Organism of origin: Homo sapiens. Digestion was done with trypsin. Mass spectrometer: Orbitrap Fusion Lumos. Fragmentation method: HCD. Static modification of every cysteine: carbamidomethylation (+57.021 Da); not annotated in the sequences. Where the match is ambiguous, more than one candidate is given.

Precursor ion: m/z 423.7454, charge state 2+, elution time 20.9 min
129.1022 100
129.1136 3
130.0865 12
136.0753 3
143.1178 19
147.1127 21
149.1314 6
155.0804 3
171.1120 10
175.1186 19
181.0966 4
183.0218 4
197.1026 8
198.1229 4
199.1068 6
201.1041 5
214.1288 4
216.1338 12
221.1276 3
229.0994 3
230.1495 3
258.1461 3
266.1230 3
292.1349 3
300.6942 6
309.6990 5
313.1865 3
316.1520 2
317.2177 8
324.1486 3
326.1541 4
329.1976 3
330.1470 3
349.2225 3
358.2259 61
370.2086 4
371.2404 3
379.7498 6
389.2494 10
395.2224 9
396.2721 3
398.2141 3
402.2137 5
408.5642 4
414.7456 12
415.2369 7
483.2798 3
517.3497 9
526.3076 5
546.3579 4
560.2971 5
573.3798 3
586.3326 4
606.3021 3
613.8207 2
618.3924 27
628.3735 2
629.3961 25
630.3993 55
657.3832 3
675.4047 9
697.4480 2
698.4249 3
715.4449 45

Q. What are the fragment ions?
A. 175.1186 = y1 | 389.2494 = y3 | 517.3497 = y4 | 618.3924 = y5 | 309.6990 = y5(2+) | 715.4449 = y6 | 358.2259 = y6(2+) | 229.0994 = b2 | 330.1470 = b3 | 371.2404 = y3-H2O | 300.6942 = y5-H2O(2+) | 698.4249 = y6-NH3 | 349.2225 = y6-H2O(2+) | 201.1041 = a2 | 415.2369 = p-NH3(2+) | 129.1136 = imm R

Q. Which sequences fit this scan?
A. MPTKTLR
Est. probability: 0.95

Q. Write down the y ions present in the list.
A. y1, y3, y4, y5 and y6.

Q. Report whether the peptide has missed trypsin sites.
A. missed=1; after K4.

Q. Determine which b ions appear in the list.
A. b2 and b3.

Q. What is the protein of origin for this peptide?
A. Small ribosomal subunit protein uS10 (RPS20, P60866), residues 56 to 62.